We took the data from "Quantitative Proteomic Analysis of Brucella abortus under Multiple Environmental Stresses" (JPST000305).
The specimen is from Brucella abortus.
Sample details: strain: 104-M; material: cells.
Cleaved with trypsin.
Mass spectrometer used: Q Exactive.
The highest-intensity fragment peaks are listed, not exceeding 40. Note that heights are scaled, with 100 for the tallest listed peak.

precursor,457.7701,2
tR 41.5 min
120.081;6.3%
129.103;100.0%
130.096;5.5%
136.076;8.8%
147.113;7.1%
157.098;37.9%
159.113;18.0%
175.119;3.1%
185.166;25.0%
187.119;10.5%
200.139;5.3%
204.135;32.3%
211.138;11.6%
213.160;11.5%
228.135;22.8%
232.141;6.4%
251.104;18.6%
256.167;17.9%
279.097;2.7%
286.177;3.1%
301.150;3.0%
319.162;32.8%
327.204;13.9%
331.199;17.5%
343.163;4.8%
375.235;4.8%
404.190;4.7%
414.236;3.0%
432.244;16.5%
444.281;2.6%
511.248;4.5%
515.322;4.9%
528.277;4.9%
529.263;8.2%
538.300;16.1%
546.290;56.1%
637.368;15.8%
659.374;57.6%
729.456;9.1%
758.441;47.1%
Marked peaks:
* 129.103 = a2
* 659.374 = y6
* 546.290 = y5
* 758.441 = y7
* 157.098 = b2
* 319.162 = y3
* 204.135 = y2
* 185.166 = int(VL-CO)
* 228.135 = int(LN)
* 256.167 = b3
* 432.244 = y4
* 327.204 = int(VLN)
* 213.160 = int(VL)
* 529.263 = y5-NH3
* 147.113 = y1
* 200.139 = int(LN-CO)
* 528.277 = y5-H2O
* 343.163 = int(NLD)
* 301.150 = y3-H2O
* 414.236 = y4-H2O
Peptide call: GVVLNLDGK
How sure: 99%
PTMs: none | Theoretical neutral mass: 913.5233 Da | Mass error: +2.6 ppm | Cleavages seen: 7 of 8 | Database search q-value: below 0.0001 | Measured neutral mass: 913.526 Da